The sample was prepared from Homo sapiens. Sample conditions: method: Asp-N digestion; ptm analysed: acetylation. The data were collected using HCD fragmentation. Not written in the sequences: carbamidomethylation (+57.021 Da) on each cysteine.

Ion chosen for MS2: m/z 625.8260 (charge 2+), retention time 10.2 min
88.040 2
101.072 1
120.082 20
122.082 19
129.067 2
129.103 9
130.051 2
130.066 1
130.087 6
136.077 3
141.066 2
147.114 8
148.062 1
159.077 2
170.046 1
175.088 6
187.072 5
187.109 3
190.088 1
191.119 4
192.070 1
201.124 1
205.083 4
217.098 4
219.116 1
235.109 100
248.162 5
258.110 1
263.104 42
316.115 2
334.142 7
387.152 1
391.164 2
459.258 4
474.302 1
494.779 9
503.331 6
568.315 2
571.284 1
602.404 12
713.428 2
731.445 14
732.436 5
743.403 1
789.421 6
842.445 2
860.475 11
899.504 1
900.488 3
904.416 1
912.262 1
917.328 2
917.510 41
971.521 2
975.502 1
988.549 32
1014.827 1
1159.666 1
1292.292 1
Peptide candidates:
- DFAGEEVRVTK, 99%
Elemental formula: C54H87N15O19 | Error: +5.7 ppm | Matched intensity: 81% | Observed mass: 1249.637 Da | Residues whose order the peaks leave open: none
Ions assigned: 88.040 -> a_1+, 101.072 -> internal-AG-CO, 120.082 -> immonium F, 129.067 -> internal-AG, 129.103 -> y_1-H2O+, 130.087 -> y_1-NH3+, 147.114 -> y_1+, 159.077 -> internal-GE-CO, 187.072 -> internal-GE, 191.119 -> internal-FA-CO, 201.124 -> internal-VT, 219.116 -> internal-FA, 235.109 -> a_2+, 248.162 -> y_2+, 258.110 -> internal-AGE, 263.104 -> b_2+, 316.115 -> internal-GEE, 334.142 -> b_3+, 387.152 -> internal-AGEE, 391.164 -> b_4+, 459.258 -> y_8++, 494.779 -> y_9++, 503.331 -> y_4+, 568.315 -> y_10++, 602.404 -> y_5+, 713.428 -> y_6-H2O+, 731.445 -> y_6+, 899.504 -> y_8-H2O+, 900.488 -> y_8-NH3+, 904.416 -> b_8+, 917.510 -> y_8+, 971.521 -> y_9-NH3+, 988.549 -> y_9+